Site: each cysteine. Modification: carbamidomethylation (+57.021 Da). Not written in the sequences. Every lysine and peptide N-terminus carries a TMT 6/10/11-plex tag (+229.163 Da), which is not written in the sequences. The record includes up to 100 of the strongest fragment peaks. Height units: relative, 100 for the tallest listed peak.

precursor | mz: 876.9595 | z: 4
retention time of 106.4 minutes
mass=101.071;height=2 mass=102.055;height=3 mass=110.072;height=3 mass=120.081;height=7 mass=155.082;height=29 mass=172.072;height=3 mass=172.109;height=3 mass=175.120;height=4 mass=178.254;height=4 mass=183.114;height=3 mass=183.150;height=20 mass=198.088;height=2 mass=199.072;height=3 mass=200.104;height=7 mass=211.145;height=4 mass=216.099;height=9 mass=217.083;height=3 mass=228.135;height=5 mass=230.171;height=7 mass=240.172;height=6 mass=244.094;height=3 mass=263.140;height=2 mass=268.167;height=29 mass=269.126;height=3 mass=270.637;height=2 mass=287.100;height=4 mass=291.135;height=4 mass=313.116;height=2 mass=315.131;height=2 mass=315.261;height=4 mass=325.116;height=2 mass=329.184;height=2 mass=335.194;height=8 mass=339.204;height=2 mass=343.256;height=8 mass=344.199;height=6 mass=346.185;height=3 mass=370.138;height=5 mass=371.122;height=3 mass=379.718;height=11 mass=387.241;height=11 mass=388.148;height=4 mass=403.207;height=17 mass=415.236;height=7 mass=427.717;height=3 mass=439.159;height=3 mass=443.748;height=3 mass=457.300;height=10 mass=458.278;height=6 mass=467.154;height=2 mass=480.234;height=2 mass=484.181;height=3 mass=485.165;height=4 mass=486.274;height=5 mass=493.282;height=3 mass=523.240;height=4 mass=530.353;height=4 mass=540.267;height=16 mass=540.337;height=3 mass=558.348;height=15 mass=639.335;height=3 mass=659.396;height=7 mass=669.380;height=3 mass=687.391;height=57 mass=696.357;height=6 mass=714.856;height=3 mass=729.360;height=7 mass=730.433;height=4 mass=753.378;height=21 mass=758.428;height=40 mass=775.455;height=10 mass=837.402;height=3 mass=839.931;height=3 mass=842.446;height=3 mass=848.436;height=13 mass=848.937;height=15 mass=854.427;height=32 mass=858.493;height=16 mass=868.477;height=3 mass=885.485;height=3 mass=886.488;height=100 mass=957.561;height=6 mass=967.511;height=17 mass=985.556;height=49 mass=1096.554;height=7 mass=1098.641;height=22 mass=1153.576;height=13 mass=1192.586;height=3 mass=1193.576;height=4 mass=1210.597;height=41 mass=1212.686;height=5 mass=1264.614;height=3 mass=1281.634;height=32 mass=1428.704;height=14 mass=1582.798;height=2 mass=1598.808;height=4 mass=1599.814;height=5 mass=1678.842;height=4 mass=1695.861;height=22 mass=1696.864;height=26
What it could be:
#1 INTEAQVLNTDGNPIPGLFAGGEITGGVHGGNR 99%
Elemental formula: C148[13C]4H243N44[15N]O50 | Share of listed intensity explained: 87% | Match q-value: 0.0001 | Protein: Urocanate reductase (Dhaf_4309, B8FUP4) | Protein positions: 428-460
Assignments: 101.071 is imm Q, 102.055 is imm E, 110.072 is imm H, 120.081 is imm F, 155.082 is int(PG), 172.072 is int(GN), 172.109 is int(AQ-CO), 175.120 is y1, 183.150 is int(PI-CO), 198.088 is int(NT-H2O), 199.072 is int(TD-H2O), 200.104 is int(AQ), 211.145 is int(PI), 216.099 is int(NT), 217.083 is int(TD), 228.135 is int(QV), 230.171 is intact tag, 244.094 is int(GGE), 268.167 is int(IPG), 269.126 is int(GNP), 270.637 is y5++, 287.100 is int(DGN), 315.131 is int(AGGE), 315.261 is a1, 329.184 is int(LNT), 343.256 is b1, 346.185 is y3, 388.148 is int(NTDG), 403.207 is y4, 415.236 is int(PGLF), 427.717 is y9++, 457.300 is b2, 486.274 is int(PGLFA), 523.240 is y5-NH3, 530.353 is a3, 540.267 is y5, 540.337 is b3-H2O, 558.348 is b3, 639.335 is y6, 659.396 is a4, 669.380 is b4-H2O, 687.391 is b4, 696.357 is y7, 714.856 is y15++, 730.433 is a5, 753.378 is y8, 758.428 is b5, 837.402 is y9-NH3, 848.436 is y18++, 848.937 is y18++ iso1, 854.427 is y9, 858.493 is a6, 868.477 is b6-H2O, 886.488 is b6, 957.561 is a7, 967.511 is y10, 985.556 is b7, 1096.554 is y11, 1098.641 is b8, 1153.576 is y12, 1192.586 is y13-H2O, 1193.576 is y13-NH3, 1210.597 is y13, 1212.686 is b9, 1264.614 is y14-NH3, 1281.634 is y14, 1428.704 is y15, 1582.798 is b13-NH3, 1598.808 is y17, 1599.814 is b13, 1695.861 is y18, 1696.864 is b14

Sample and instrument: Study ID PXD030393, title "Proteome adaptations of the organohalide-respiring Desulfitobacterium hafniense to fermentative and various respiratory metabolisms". The sample material stems from Desulfitobacterium hafniense DCB-2. Sample details: strain: DCB-2; material: cells; extract: OFF-Gel peptide fraction; fraction: 01. Digested with trypsin. Spectra were acquired by HCD fragmentation; the instrument was Orbitrap Fusion Lumos.